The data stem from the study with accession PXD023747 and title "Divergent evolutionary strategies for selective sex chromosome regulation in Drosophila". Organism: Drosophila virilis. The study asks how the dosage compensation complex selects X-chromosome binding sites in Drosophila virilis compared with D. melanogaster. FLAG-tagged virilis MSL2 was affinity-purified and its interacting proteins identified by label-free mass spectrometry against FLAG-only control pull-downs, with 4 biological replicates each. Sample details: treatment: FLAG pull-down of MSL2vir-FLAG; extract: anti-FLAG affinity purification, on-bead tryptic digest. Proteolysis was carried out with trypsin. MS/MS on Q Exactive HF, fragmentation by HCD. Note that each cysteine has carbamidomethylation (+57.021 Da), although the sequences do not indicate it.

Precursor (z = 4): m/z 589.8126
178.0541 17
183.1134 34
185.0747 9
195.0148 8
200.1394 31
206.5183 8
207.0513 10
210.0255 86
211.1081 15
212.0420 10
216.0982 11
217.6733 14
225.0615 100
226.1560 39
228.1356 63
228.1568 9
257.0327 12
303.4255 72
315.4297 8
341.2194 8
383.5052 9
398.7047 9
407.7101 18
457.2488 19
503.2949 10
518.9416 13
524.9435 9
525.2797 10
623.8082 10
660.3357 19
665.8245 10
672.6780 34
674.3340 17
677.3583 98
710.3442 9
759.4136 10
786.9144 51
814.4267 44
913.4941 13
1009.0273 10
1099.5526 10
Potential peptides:
#1 LNLSQLDPKTFADVHSSGLASR [fairly confident, 90%]
PTMs: none
Chemical formula: C102H166N30O34
Calculated mass: 2355.2183 Da
Precursor mass error: +1.3 ppm
Backbone bonds with an ion: 10 of 21
From protein: Uncharacterized protein (Dvir\GJ10887, B4M473)
Measured neutral mass: 2355.221 Da
Residues the ladder does not order: L1-N2, S4-D7, P8-K9, A12-D13, G18-R22
Peak labels:
178.0541 17 none
183.1134 34 none
185.0747 9 none
195.0148 8 none
200.1394 31 a2
206.5183 8 none
207.0513 10 none
210.0255 86 none
211.1081 15 b2-NH3
212.0420 10 none
216.0982 11 internal SQ
217.6733 14 none
225.0615 100 none
226.1560 39 internal PK
228.1356 63 b2
228.1568 9 none
257.0327 12 none
303.4255 72 none
315.4297 8 none
341.2194 8 b3
383.5052 9 none
398.7047 9 y8-H2O++
407.7101 18 y8++
457.2488 19 y9++
503.2949 10 y5
518.9416 13 none
524.9435 9 y15+++
525.2797 10 y15+++ M+1
623.8082 10 y12++
660.3357 19 y7-NH3
665.8245 10 y13-NH3++
672.6780 34 y19+++
674.3340 17 y13++
677.3583 98 y7
710.3442 9 none
759.4136 10 none
786.9144 51 y15++
814.4267 44 y8
913.4941 13 y9
1009.0273 10 none
1099.5526 10 y11